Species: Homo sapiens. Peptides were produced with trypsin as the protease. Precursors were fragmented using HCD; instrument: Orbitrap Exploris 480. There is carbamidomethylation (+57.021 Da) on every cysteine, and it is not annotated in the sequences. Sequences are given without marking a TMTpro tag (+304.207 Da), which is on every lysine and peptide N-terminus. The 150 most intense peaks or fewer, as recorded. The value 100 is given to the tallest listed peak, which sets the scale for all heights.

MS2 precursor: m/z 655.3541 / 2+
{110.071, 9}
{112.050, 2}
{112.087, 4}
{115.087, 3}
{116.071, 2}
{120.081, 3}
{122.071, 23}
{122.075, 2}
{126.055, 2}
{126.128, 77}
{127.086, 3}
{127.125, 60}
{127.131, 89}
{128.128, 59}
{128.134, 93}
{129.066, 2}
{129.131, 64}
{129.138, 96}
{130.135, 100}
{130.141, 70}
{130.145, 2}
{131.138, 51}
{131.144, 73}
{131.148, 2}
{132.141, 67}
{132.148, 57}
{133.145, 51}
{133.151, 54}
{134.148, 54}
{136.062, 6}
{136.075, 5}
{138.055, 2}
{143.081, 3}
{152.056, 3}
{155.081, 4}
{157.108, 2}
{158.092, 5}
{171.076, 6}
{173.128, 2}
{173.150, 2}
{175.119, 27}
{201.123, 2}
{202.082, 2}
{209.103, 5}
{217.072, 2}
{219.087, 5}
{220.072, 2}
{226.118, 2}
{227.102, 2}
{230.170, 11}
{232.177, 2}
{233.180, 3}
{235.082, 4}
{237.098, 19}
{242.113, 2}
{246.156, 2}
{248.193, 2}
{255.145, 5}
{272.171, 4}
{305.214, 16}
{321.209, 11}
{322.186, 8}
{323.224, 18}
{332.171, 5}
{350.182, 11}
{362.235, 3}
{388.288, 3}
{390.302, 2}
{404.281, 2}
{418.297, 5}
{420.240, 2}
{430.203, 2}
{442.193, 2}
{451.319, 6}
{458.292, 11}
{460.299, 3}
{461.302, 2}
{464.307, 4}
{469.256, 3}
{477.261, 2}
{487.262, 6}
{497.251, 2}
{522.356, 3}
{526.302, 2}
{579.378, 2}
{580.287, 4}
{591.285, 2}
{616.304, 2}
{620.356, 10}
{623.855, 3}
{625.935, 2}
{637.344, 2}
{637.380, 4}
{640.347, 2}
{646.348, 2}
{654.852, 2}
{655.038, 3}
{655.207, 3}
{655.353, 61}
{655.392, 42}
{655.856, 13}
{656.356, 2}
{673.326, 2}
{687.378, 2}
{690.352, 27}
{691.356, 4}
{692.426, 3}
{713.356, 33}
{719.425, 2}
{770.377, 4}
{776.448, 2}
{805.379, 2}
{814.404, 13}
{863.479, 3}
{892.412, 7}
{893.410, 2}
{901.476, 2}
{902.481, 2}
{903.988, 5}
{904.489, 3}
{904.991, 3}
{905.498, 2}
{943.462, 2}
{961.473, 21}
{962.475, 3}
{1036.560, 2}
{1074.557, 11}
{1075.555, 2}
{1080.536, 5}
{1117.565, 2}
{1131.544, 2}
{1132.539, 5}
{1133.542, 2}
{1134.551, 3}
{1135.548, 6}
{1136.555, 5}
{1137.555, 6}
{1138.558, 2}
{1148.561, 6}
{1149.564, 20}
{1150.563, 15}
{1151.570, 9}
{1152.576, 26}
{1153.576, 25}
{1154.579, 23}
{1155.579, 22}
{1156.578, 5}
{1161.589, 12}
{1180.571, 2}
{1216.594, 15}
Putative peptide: ISN[Deamidated]VGSNSAR [high]
Elemental formula: C47[13C]7H93N15[15N]2O20
Theoretical neutral mass: 1308.6958 Da
Intensity explained: 67%
Backbone bonds with an ion: 8 of 9
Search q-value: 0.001
Protein: Collagen alpha-1(XIV) chain (COL14A1, Q05707)
Position in protein: 543-552
Species: Homo sapiens
Measured neutral mass: 1308.694 Da
Stretches of unproven order: N7-S8
Peak labels: 175.119 = y1, 246.156 = y2, 591.285 = y6, 690.352 = y7, 805.379 = y8, 892.412 = y9, 418.297 = b1, 620.356 = b3, 719.425 = b4, 776.448 = b5, 863.479 = b6, 157.108 = y1-18, 158.092 = y1-17, 430.203 = y4-17, 673.326 = y7-17, 390.302 = a1, 646.348 = precursor-18^2+, 655.353 = precursor^2+, 112.087 = imm R-17, 305.214 = whole tag, 126.128 = tag reporter, 127.125 = tag reporter, 127.131 = tag reporter, 128.128 = tag reporter, 128.134 = tag reporter, 129.131 = tag reporter, 129.138 = tag reporter, 130.135 = tag reporter, 130.141 = tag reporter, 130.145 = tag reporter, 131.138 = tag reporter, 131.144 = tag reporter, 131.148 = tag reporter, 132.141 = tag reporter, 132.148 = tag reporter, 133.145 = tag reporter, 133.151 = tag reporter, 134.148 = tag reporter, 655.856 = precursor^2+ M+1, 656.356 = precursor^2+ M+2, 691.356 = y7 M+1, 893.410 = y9 M+1